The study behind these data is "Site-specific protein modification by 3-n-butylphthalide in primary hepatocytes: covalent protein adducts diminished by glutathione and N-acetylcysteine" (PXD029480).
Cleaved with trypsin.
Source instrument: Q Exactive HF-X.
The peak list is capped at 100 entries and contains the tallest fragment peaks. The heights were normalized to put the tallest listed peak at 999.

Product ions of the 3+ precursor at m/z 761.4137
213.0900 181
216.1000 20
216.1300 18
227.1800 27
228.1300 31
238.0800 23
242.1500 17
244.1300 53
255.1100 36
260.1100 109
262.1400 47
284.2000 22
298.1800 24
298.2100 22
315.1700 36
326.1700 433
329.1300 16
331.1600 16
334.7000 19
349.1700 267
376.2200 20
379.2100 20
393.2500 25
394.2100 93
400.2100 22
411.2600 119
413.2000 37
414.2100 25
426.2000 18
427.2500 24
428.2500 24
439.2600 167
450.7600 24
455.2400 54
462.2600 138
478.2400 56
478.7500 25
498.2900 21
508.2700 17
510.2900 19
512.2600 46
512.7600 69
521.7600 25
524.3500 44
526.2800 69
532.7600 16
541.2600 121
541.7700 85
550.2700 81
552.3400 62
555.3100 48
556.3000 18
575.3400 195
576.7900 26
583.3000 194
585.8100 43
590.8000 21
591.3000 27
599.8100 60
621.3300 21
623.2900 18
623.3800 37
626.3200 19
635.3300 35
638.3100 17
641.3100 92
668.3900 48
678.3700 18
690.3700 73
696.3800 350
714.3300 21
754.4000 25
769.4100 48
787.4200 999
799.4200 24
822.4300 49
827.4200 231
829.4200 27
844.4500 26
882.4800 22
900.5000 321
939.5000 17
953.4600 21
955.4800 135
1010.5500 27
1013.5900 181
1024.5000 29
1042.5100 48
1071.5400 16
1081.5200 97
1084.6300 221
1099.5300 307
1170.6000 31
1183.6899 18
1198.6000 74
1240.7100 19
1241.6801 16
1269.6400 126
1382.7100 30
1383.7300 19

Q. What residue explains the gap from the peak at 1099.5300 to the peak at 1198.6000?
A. Gap 99.0700: valine (V), residue mass 99.0684.

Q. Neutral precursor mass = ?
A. It comes to 2281.219 Da, via (m/z − 1.00728) × 3.

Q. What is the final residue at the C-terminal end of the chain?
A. Lysine, i.e. K.

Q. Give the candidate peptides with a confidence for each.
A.
#1 GLFHGAIMQSGVALLPDLISDK - 99%

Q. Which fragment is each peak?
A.
242.1500  internal-GAI
244.1300  y_2-H2O
262.1400  y_2
298.2100  internal-ALL
326.1700  internal-LPD
331.1600  y_3-H2O
349.1700  y_3
379.2100  internal-HGAI
394.2100  y_7++
414.2100  b_8++
450.7600  y_8++
455.2400  b_4
462.2600  y_4
478.2400  b_9++
498.2900  y_9-H2O++
512.2600  b_5
512.7600  b_10-H2O++
521.7600  b_10++
541.2600  b_11-H2O++
550.2700  b_11++
575.3400  y_5
583.3000  b_6
590.8000  b_12-H2O++
591.3000  b_12-NH3++
599.8100  b_12++
626.3200  b_13-H2O++
635.3300  b_13++
641.3100  internal-PDLISD
668.3900  a_7
678.3700  b_7-H2O
690.3700  y_6
696.3800  b_7
769.4100  y_7-H2O
787.4200  y_7
827.4200  b_8
882.4800  y_8-H2O
900.5000  y_8
955.4800  b_9
1013.5900  y_9
1024.5000  b_10-H2O
1042.5100  b_10
1071.5400  a_11
1081.5200  b_11-H2O
1084.6300  y_10
1099.5300  b_11
1170.6000  a_12
1183.6899  y_11
1198.6000  b_12
1240.7100  y_12
1269.6400  b_13
1382.7100  b_14